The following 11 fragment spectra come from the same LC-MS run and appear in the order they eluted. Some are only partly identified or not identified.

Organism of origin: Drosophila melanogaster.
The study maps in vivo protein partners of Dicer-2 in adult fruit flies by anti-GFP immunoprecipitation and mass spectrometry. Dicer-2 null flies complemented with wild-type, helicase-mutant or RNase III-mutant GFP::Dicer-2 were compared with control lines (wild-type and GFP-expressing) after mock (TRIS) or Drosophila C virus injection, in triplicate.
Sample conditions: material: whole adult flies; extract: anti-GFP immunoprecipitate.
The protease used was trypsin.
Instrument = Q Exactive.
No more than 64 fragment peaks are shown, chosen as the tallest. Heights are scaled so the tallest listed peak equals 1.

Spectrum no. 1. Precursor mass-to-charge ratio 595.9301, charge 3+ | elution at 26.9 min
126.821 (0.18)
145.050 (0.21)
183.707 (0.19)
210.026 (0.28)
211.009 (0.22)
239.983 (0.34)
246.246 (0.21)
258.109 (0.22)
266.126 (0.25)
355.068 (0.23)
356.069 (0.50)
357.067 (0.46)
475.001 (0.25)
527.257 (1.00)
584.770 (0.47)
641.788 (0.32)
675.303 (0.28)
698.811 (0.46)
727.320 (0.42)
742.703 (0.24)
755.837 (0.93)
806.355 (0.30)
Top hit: SSTGGGGNN[Deamidated]GGSSSSYRPR
P(correct): 90%
Runners-up: none
PTMs: deamidation on N9
Explained intensity: 52%
Bond coverage: 7 of 18
Protein's organism: Drosophila melanogaster
Neutral mass: 1784.768 Da
Residues the ladder does not order: G10-R19
Peak annotations: 258.11 b3-H2O+ | 527.26 y10++ | 584.77 y11++ | 641.79 y12++ | 698.81 y14++ | 727.32 y15++ | 755.84 y16++ | 806.36 y17++

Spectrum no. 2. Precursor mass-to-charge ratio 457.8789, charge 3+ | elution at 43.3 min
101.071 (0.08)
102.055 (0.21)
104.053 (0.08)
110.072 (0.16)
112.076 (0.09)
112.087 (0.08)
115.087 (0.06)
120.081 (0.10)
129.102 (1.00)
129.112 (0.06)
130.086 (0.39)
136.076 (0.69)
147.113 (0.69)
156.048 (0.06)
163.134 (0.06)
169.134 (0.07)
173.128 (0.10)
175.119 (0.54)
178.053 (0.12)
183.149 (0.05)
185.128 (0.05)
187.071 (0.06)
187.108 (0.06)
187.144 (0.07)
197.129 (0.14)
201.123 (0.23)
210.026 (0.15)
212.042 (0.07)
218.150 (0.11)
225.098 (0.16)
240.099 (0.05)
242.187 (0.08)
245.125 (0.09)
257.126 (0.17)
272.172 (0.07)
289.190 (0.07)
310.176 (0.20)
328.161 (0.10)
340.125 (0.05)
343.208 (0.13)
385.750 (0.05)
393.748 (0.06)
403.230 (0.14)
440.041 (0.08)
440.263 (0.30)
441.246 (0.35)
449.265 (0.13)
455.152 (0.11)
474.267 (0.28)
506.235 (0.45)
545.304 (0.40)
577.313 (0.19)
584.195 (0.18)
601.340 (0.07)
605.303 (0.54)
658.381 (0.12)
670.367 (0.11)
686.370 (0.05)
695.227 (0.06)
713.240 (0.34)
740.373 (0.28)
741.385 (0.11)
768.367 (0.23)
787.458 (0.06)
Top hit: SHDDEELAANAAK picked at isotope +1
P(correct): 99%
Runners-up: none
PTMs: none
Explained intensity: 42%
Bond coverage: 11 of 12
Protein's organism: Drosophila melanogaster
Neutral mass: 1370.615 Da (M+1 peak)
Residues the ladder does not order: S1-H2
Peak annotations: 102.06 immonium E | 110.07 immonium H | 129.10 y1-H2O+ | 130.09 y1-NH3+ | 147.11 y1+ | 201.12 y2-NH3+ | 218.15 y2+ | 225.10 b2+ | 257.13 int(AAN) | 289.19 y3+ | 328.16 int(AANA) | 340.13 b3+ | 403.23 y4+ | 455.15 b4+ | 474.27 y5+ | 545.30 y6+ | 584.20 b5+ | 695.23 b6-H2O+ | 713.24 b6+

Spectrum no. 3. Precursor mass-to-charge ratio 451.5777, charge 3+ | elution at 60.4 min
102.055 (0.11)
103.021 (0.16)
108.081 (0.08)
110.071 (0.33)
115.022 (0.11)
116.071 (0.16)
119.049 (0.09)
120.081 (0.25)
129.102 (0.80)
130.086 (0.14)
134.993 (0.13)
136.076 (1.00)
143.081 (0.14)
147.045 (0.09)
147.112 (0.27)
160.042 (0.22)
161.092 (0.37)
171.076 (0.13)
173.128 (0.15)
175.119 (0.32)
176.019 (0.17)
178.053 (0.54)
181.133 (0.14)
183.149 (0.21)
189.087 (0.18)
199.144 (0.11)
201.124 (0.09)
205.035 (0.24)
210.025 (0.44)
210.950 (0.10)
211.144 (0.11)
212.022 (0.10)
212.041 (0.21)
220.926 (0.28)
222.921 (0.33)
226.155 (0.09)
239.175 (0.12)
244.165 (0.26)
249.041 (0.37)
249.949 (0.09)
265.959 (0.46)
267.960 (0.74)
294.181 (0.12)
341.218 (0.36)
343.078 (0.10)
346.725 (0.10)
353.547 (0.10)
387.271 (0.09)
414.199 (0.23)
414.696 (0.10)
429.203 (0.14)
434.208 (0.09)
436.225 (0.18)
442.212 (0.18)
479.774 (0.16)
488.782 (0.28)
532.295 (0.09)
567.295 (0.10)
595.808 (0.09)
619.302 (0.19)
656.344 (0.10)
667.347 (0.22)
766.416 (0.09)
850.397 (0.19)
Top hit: unassigned
Neutral mass: 1351.711 Da

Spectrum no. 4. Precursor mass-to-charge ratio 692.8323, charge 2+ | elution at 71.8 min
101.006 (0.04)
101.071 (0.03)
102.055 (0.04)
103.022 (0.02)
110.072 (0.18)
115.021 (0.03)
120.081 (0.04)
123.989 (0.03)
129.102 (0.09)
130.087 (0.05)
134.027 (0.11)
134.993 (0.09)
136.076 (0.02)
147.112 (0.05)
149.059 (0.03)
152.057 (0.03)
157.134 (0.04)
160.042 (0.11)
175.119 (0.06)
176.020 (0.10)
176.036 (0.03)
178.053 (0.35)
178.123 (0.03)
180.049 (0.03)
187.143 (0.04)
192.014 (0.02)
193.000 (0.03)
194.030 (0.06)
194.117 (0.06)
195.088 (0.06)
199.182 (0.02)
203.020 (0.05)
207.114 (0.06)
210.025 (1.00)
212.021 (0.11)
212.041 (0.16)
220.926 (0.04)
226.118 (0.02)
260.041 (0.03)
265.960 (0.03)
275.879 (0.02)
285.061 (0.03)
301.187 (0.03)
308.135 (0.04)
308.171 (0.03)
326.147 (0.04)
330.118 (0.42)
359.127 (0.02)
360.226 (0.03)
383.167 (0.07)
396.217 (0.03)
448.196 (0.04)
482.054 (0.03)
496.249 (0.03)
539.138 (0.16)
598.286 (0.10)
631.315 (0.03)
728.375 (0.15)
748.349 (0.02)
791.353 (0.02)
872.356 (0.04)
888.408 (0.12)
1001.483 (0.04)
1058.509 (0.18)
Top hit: TSHGIC[Carbamidomethyl]PPEVMR picked at isotope +1
P(correct): 99%
Runners-up: none
PTMs: carbamidomethylation on C6
Explained intensity: 21%
Bond coverage: 7 of 11
Protein's organism: Drosophila melanogaster
Neutral mass: 1383.650 Da (M+1 peak)
Residues the ladder does not order: T1-S2, P8-M11
Peak annotations: 102.06 immonium E | 110.07 immonium H | 175.12 y1+ | 308.14 b3-H2O+ | 308.17 int(HGI) | 326.15 b3+ | 383.17 b4+ | 496.25 b5+ | 598.29 y10++ | 631.32 y5+ | 728.38 y6+ | 888.41 y7+ | 1001.48 y8+ | 1058.51 y9+

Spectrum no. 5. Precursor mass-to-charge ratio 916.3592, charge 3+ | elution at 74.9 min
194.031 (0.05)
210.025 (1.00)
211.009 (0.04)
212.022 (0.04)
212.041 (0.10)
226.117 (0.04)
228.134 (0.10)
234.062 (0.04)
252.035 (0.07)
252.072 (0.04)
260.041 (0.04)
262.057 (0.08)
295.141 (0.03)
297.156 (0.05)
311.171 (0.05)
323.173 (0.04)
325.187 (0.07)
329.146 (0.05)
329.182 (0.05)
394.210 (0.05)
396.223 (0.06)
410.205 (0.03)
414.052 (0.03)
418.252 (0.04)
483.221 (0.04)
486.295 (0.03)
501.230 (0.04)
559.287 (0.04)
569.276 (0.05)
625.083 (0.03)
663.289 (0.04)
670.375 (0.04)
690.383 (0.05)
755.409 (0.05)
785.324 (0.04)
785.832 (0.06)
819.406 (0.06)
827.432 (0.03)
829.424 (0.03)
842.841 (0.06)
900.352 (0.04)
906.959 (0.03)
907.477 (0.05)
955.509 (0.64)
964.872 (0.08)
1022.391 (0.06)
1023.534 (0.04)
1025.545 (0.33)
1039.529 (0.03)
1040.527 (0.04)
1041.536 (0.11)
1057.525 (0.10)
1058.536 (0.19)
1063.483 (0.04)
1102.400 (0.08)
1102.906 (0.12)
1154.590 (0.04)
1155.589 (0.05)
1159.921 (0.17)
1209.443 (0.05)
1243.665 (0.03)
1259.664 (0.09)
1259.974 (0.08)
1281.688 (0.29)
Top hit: INTVDC[Carbamidomethyl]DEDDEDFDEDGATGDRSR picked at isotope +1
P(correct): 99%
Runners-up: none
PTMs: carbamidomethylation on C6
Explained intensity: 22%
Bond coverage: 13 of 23
Neutral mass: 2746.056 Da (M+1 peak)
Residues the ladder does not order: I1-N2, E11-D12, F13-D14, E15-D16, G17-D21, R22-R24
Peak annotations: 228.13 b2+ | 311.17 b3-H2O+ | 329.18 b3+ | 410.21 y8++ | 418.25 y3+ | 663.29 y12++ | 785.32 y14++ | 785.83 y14++ iso1 | 819.41 y8+ | 842.84 y15++ | 900.35 y16++ | 964.87 y17++ | 1022.39 y18++ | 1063.48 y10+ | 1102.40 y19++ | 1102.91 y19++ iso1 | 1159.92 y20++ | 1209.44 y21++ | 1259.97 y22++

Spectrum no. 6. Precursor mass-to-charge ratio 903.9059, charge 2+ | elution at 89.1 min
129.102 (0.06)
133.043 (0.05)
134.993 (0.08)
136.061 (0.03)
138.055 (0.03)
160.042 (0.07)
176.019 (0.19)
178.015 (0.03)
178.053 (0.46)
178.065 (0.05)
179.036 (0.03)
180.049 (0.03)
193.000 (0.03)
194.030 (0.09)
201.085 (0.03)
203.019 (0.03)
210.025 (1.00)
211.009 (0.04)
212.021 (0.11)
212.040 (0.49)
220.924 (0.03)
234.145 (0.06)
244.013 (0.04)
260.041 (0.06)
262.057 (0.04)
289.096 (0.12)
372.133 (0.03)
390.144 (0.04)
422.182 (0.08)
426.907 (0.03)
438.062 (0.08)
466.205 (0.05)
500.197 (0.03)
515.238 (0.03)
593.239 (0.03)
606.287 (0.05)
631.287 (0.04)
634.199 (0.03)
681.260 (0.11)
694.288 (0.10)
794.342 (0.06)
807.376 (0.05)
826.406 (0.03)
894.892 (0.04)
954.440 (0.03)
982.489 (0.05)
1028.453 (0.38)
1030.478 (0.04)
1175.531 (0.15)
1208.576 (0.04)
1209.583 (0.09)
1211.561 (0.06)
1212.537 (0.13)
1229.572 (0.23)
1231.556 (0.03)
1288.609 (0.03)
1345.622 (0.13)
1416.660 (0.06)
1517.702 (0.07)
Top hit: C[Carbamidomethyl]QTAGLFPHISGDC[Carbamidomethyl]SR picked at isotope +1
P(correct): 99%
Runners-up: none
PTMs: carbamidomethylation on C1 and carbamidomethylation on C14
Explained intensity: 26%
Bond coverage: 10 of 15
Neutral mass: 1805.797 Da (M+1 peak)
Residues the ladder does not order: C1-Q2, S11-D13, C14-R16
Peak annotations: 133.04 a1+ | 289.10 b2+ | 372.13 b3-H2O+ | 390.14 b3+ | 422.18 y3+ | 466.21 y8++ | 500.20 b5-H2O+ | 631.29 b6+ | 681.26 y6+ | 794.34 y7+ | 894.89 parent-NH3++ | 1028.45 y9+ | 1175.53 y10+ | 1288.61 y11+ | 1345.62 y12+ | 1416.66 y13+ | 1517.70 y14+

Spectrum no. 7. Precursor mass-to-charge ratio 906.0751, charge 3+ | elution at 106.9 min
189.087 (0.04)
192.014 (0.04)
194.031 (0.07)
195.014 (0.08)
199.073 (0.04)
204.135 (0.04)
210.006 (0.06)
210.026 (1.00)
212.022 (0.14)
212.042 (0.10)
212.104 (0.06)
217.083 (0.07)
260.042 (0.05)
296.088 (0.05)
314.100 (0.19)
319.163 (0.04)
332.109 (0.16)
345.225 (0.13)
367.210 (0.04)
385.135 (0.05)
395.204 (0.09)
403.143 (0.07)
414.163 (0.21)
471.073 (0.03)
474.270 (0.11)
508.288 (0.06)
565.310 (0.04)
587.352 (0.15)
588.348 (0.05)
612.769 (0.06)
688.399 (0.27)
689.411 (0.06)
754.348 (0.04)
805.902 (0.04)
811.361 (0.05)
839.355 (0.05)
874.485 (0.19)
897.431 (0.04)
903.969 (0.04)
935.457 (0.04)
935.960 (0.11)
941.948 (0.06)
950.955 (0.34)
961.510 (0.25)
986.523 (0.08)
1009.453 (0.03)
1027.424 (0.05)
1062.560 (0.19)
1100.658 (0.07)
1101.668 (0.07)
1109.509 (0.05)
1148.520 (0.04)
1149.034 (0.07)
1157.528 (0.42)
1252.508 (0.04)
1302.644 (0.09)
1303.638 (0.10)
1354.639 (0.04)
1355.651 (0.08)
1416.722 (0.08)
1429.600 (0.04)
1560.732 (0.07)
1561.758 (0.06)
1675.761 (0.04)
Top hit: ESDAPNSDPKDSGEN[Ammonia-loss]GATSWTLEGLR
P(correct): 65%
Runners-up: none
Neutral mass: 2715.203 Da
Peak annotations: 189.09 a2+ | 199.07 b2-H2O+ | 212.10 int(PN) | 217.08 b2+ | 314.10 b3-H2O+ | 332.11 b3+ | 345.23 y3+ | 385.14 b4-H2O+ | 403.14 b4+ | 414.16 int(PNSD) | 474.27 y4+ | 587.35 y5+ | 688.40 y6+ | 874.49 y7+ | 941.95 y18-H2O++ | 950.96 y18++ | 961.51 y8+ | 1062.56 y9+ | 1148.52 y22-H2O++ | 1149.03 y22-NH3++ | 1157.53 y22++ | 1560.73 y15+ | 1675.76 y16+

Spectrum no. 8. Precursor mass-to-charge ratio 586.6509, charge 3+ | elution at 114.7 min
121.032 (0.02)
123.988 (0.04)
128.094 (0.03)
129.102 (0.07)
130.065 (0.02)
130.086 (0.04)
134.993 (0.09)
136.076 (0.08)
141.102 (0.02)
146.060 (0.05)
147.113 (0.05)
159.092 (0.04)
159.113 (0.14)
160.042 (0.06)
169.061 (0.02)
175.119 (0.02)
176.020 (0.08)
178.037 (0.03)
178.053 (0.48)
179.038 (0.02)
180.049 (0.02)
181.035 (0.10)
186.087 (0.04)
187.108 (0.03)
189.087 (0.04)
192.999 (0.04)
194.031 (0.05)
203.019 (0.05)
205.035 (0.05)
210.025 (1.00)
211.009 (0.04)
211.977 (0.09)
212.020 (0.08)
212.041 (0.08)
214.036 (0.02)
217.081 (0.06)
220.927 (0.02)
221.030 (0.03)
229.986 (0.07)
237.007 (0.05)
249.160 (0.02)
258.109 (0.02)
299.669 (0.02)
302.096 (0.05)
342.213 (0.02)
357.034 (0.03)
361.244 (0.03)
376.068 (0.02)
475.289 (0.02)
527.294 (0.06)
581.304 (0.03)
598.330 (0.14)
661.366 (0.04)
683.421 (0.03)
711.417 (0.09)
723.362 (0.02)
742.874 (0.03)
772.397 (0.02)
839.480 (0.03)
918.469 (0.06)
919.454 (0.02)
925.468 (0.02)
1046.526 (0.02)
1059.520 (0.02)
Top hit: QRLEALQEQWNTLK picked at isotope +1
P(correct): 99%
Runners-up: none
PTMs: none
Explained intensity: 19%
Bond coverage: 8 of 13
Protein's organism: Drosophila melanogaster
Neutral mass: 1756.931 Da (M+1 peak)
Residues the ladder does not order: Q1-E4, E8-Q9, T12-L13
Peak annotations: 129.10 y1-H2O+ | 130.09 y1-NH3+ | 147.11 y1+ | 159.09 immonium W | 299.67 b5++ | 361.24 y3+ | 475.29 y4+ | 527.29 b4+ | 581.30 b5-NH3+ | 598.33 b5+ | 661.37 y5+ | 683.42 a6+ | 711.42 b6+ | 772.40 y6-NH3+ | 839.48 b7+ | 918.47 y7+ | 1046.53 y8+

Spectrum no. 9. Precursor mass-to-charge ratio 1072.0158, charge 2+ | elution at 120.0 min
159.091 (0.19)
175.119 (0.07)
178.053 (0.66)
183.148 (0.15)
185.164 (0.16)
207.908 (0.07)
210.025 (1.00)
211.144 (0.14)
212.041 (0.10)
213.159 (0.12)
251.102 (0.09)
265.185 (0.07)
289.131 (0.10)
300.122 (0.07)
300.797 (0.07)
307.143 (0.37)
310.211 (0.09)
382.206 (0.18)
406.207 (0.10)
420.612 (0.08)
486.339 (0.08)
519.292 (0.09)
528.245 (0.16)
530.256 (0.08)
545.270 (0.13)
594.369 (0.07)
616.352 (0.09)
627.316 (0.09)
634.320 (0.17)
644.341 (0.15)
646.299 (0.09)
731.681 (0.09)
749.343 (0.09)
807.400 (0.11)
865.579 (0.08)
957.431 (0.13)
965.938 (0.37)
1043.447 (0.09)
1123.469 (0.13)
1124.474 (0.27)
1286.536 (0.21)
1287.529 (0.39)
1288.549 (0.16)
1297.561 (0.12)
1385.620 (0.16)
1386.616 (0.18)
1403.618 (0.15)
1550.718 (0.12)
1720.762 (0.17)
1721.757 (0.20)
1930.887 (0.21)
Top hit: VIPLGNYVYSC[Carbamidomethyl]QN[Deamidated]DLVC[Carbamidomethyl]K
P(correct): 98%
Runners-up: none
PTMs: carbamidomethylation on C11, deamidation on N13 and carbamidomethylation on C17
Explained intensity: 44%
Bond coverage: 12 of 17
Protein's organism: Drosophila melanogaster
Neutral mass: 2142.017 Da
Residues the ladder does not order: V1-I2, G5-N6, S10-Q12, C17-K18
Peak annotations: 185.16 a2+ | 213.16 b2+ | 289.13 y2-H2O+ | 307.14 y2+ | 310.21 b3+ | 382.21 int(PLGN) | 406.21 y3+ | 519.29 y4+ | 545.27 int(PLGNY) | 594.37 b6+ | 634.32 y5+ | 644.34 int(PLGNYV) | 749.34 y6+ | 957.43 y16-NH3++ | 965.94 y16++ | 1124.47 y9+ | 1287.53 y10+ | 1386.62 y11+ | 1720.76 y14+ | 1721.76 y14+ iso1 | 1930.89 y16+

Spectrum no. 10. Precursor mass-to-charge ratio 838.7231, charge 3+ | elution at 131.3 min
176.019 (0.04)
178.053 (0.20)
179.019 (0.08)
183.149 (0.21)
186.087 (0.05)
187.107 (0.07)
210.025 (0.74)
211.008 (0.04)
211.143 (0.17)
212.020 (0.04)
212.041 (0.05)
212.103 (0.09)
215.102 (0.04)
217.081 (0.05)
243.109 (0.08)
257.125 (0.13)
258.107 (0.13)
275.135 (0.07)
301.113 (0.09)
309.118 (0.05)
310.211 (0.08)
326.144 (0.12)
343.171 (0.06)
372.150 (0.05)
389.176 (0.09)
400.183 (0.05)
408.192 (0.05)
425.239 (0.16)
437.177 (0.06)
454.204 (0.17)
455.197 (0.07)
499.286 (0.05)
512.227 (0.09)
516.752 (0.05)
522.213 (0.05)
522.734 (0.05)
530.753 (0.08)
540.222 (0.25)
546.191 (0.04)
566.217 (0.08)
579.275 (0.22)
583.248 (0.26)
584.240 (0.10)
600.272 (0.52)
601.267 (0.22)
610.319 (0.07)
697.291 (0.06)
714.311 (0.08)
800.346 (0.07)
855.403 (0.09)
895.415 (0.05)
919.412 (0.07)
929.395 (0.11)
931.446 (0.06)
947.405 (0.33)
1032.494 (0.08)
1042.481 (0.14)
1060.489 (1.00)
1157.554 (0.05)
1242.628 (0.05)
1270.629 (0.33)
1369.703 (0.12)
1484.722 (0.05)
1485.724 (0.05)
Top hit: EAMAHPYFLPIVN[Deamidated]GQMNPNNQQ
P(correct): 98%
Runners-up: none
PTMs: deamidation on N13
Explained intensity: 73%
Bond coverage: 12 of 21
Protein's organism: Drosophila melanogaster
Neutral mass: 2513.147 Da
Residues the ladder does not order: E1-H5, P6-Y7, G14-M16, P18-N19
Peak annotations: 183.15 int(LP-CO) | 186.09 int(GQ) | 187.11 int(VN[Deamidated]-CO) | 211.14 int(LP) | 212.10 int(NP) | 215.10 int(VN[Deamidated]) | 243.11 int(NQ) | 257.13 y2-H2O+ | 258.11 y2-NH3+ | 275.14 y2+ | 301.11 int(N[Deamidated]GQ) | 310.21 int(PIV) | 326.14 int(NPN) | 372.15 y3-NH3+ | 389.18 y3+ | 400.18 int(VN[Deamidated]GQ) | 408.19 int(PYF) | 425.24 int(PIVN[Deamidated]) | 454.20 int(PNNQ) | 512.23 a5+ | 522.21 b5-H2O+ | 530.75 b9++ | 540.22 b5+ | 579.28 b10++ | 583.25 y5-NH3+ | 600.27 y5+ | 610.32 int(PIVN[Deamidated]GQ) | 697.29 y6-NH3+ | 714.31 y6+ | 800.35 b7+ | 919.41 a8+ | 929.40 b8-H2O+ | 947.41 b8+ | 1032.49 a9+ | 1042.48 b9-H2O+ | 1060.49 b9+ | 1157.55 b10+ | 1242.63 a11+ | 1270.63 b11+ | 1369.70 b12+ | 1484.72 b13+ | 1485.72 b13+ iso1

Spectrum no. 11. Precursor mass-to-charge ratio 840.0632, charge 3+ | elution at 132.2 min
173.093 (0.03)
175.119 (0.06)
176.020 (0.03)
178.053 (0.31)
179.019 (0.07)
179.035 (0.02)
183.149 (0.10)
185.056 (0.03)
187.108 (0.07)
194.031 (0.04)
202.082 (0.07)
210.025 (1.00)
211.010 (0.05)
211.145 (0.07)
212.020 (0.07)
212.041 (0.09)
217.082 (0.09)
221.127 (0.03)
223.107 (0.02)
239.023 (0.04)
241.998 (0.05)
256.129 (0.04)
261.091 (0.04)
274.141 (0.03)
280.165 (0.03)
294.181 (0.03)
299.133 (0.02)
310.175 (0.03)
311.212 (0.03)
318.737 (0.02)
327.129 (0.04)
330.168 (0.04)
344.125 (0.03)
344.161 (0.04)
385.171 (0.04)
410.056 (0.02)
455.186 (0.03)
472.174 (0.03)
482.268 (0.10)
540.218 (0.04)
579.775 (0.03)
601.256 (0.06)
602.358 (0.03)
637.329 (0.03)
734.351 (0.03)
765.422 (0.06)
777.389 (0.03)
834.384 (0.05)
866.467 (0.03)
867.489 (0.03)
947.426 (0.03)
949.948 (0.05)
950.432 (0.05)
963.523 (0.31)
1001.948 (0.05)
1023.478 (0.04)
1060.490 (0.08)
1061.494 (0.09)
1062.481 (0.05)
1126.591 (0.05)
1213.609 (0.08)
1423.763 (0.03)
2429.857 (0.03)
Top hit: METFMPDNAGPISYPTYLNTVR picked at isotope +1
P(correct): 75%
Runners-up: METFMPDN[Deamidated]AGPISYPTYLNTVR (confidence 15%)
Neutral mass: 2517.168 Da (M+1 peak)
Peak annotations (best match): 175.12 y1+ | 261.09 b2+ | 344.13 b3-H2O+ | 482.27 y8++ | 602.36 y5+ | 765.42 y6+ | 866.47 y7+ | 963.52 y8+ | 1126.59 y9+ | 1213.61 y10+ | 1423.76 y12+